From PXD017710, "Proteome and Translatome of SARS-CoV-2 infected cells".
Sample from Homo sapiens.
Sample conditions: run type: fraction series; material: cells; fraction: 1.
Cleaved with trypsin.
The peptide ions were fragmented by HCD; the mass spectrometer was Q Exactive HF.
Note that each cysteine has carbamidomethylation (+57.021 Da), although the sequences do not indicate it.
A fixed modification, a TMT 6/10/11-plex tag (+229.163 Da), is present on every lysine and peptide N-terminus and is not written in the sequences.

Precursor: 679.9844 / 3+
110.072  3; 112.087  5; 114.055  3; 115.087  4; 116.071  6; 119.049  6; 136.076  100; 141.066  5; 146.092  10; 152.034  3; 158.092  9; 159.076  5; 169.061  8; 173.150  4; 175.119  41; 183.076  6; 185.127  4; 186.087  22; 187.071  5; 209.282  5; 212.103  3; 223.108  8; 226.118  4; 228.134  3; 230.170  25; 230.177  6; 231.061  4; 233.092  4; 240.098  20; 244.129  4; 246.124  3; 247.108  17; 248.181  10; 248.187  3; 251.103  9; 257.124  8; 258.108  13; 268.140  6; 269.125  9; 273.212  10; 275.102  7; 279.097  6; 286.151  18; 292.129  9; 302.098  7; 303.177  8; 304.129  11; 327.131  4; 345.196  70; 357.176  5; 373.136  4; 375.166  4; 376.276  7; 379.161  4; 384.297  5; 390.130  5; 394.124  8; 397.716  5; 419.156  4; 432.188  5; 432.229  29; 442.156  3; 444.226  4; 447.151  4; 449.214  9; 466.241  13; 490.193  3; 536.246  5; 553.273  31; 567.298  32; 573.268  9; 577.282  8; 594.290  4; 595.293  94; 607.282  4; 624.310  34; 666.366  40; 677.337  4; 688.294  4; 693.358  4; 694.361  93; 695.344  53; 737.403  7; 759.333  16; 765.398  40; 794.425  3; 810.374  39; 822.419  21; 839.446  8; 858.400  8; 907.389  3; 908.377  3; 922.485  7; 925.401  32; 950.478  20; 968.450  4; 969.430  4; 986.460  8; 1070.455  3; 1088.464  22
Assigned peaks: y1 +R (175.119), y2 +Q (303.177), y3 +Y (466.241), y4 +S (553.273), y5 +A (624.310), y6 +A (695.344), y7 +D (810.374), y8 +D (925.401), y9 +Y (1088.464), b1 +N[Deamidated] (345.196), b2 +S (432.229), b3 +Y (595.293), b4 +V (694.361), b5 +A (765.398), b6 +G (822.419), b7 +Q (950.478), y1-NH3 (158.092), y2-NH3 (286.151), y3-NH3 (449.214), y4-NH3 (536.246), y5-NH3 (607.282), y8-H2O (907.389), y8-NH3 (908.377), y9-H2O (1070.455), b3-H2O (577.282), b4-NH3 (677.337), a3 (567.298), a4 (666.366), a5 (737.403), a6 (794.425), a7 (922.485), int(AS-H2O) (141.066), int(AS) (159.076), int(GQ) (186.087), int(DA) (187.071), int(SY-CO) (223.108), int(VAG) (228.134), int(DD) (231.061), int(SY-H2O) (233.092), int(SY) (251.103), int(AGQ) (257.124), int(DAA) (258.108), int(YD) (279.097), int(QY) (292.129), int(DDA) (302.098), int(DDAA) (373.136), int(SYQ) (379.161), int(YDD) (394.124), imm. R-NH3 (112.087), imm. Y (136.076), cleaved tag (230.170)
Hits:
1. N[Deamidated]SYVAGQYDDAASYQR [0.99]
PTMs: deamidation on N1
Elemental formula: C85[13C]4H129N22[15N]O32
Calculated mass: 2036.9279 Da
Error: +1.7 ppm
Matched intensity: 78%
Backbone bonds with an ion: 15 of 15
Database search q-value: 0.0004
Organism: Homo sapiens
Measured neutral mass: 2036.931 Da
Residues the ladder does not order: none